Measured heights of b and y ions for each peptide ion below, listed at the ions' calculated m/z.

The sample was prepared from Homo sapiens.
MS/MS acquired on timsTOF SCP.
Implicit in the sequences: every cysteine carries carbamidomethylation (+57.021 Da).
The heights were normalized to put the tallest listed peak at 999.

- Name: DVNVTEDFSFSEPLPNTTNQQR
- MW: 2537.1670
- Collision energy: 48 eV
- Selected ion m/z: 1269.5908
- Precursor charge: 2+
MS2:
329.146,971 [b3]
529.262,641 [b5]
545.279,763 [y4]
747.374,999 [y6]
920.400,679 [b8]
958.470,858 [y8]
1007.432,622 [b9]
1154.500,462 [b10]
1168.607,349 [y10]

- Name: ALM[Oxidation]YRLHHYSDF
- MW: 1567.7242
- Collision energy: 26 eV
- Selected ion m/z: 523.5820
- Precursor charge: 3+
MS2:
332.164,350 [b3]
519.769,505 [b8^2]
531.209,313 [y4]
668.267,320 [y5]
692.809,999 [y10^2]
702.330,535 [b11^2]
749.351,407 [y11^2]
764.412,185 [b6]
805.326,249 [y6]
901.471,200 [b7]

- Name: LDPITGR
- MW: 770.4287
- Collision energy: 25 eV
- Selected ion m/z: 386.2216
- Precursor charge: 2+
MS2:
326.171,212 [b3]
333.188,999 [y3]
446.272,910 [y4]
543.325,811 [y5]
658.352,133 [y6]

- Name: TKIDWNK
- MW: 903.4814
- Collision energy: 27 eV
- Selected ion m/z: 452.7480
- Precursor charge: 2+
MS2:
230.150,472 [b2]
261.156,295 [y2]
343.234,280 [b3]
447.235,664 [y3]
458.261,229 [b4]
562.262,445 [y4]
644.340,194 [b5]
675.346,999 [y5]
758.383,123 [b6]
803.441,165 [y6]

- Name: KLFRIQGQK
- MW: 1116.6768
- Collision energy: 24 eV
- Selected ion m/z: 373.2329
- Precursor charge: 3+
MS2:
329.724,957 [b5^2]
332.193,505 [y3]
365.222,999 [y6^2]
495.298,596 [y8^2]
573.336,391 [y5]
658.440,500 [b5]
729.437,391 [y6]
876.505,235 [y7]

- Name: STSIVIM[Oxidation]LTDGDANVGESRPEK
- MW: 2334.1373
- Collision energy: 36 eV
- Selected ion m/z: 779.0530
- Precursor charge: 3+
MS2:
373.208,732 [y3]
389.203,698 [b4]
543.781,663 [y10^2]
616.341,465 [y5]
629.805,792 [y12^2]
687.318,715 [y13^2]
794.384,990 [y15^2]
802.405,801 [y7]
973.978,792 [y18^2]
1015.517,568 [y9]
1074.036,999 [y20^2]
1086.554,448 [y10]
1124.560,77 [y21^2]

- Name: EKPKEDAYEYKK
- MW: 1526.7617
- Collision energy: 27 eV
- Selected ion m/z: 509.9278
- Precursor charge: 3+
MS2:
258.145,211 [b2]
275.208,324 [y2]
355.198,255 [b3]
365.692,182 [y5^2]
401.211,401 [y6^2]
438.271,339 [y3]
523.245,427 [y8^2]
567.314,328 [y4]
587.293,507 [y9^2]
627.288,157 [b10^2]
635.819,999 [y10^2]
691.335,335 [b11^2]
699.867,324 [y11^2]
727.362,179 [b6]
730.377,219 [y5]
798.399,295 [b7]
801.414,95 [y6]
916.441,131 [y7]
961.463,215 [b8]
1045.484,215 [y8]

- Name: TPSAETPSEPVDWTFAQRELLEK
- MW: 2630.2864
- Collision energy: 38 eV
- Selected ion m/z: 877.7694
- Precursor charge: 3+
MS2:
286.140,394 [b3]
486.219,762 [b5]
587.267,355 [b6]
771.352,644 [b8]
866.457,631 [y14^2]
1023.021,539 [y17^2]
1073.544,999 [y18^2]
1138.066,559 [y19^2]
1217.100,394 [y21^2]